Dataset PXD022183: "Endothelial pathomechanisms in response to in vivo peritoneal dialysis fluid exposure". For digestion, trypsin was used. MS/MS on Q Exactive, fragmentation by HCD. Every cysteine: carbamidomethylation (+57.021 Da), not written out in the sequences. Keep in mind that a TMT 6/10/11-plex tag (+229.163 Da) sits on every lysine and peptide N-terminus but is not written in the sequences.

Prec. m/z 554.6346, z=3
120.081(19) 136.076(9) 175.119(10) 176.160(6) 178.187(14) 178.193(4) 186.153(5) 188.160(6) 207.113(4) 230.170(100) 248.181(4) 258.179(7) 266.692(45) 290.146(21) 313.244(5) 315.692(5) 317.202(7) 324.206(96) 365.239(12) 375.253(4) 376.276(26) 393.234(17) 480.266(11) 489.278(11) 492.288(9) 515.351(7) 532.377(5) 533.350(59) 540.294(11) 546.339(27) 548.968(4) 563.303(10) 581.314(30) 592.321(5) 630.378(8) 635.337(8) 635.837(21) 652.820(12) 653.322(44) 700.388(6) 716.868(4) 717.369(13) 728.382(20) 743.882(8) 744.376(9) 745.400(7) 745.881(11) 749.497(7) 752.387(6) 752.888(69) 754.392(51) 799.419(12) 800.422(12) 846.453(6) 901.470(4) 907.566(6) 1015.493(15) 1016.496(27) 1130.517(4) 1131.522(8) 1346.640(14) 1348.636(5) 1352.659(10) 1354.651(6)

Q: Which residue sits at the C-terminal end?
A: The residue is lysine (K).

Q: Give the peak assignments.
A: {"y(1) +K": 376.276, "y(2) +R": 532.377, "y(2)^2+": 266.692, "y(3)^2+ +D": 324.206, "y(9)^2+": 635.337, "b(1) +Y": 393.234, "b(2) +S": 480.266, "b(3) +T": 581.314, "b(4) +F": 728.382, "b(5) +A": 799.419, "b(7) +TD": 1015.493, "b(8) +D": 1130.517, "y(2)-NH3": 515.351, "y(2)-NH3^2+": 258.179, "y(3)-NH3": 630.378, "y(3)-NH3^2+": 315.692, "y(4)-NH3": 745.400, "y(5)-NH3": 846.453, "b(3)-H2O": 563.303, "a(1)": 365.239, "a(4)": 700.388, "immonium F": 120.081, "immonium Y": 136.076, "tag ion": 230.170}

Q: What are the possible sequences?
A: YSTFATDDRK [99%]

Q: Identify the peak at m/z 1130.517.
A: Identity of m/z 1130.517: b(8) - the first 8 residues (YSTFATDD), charge 1+.

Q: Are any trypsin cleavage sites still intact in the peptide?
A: It contains 1, located after R9.

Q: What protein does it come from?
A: Enoyl-CoA hydratase, mitochondrial (ECHS1, P30084), residues 264 to 273.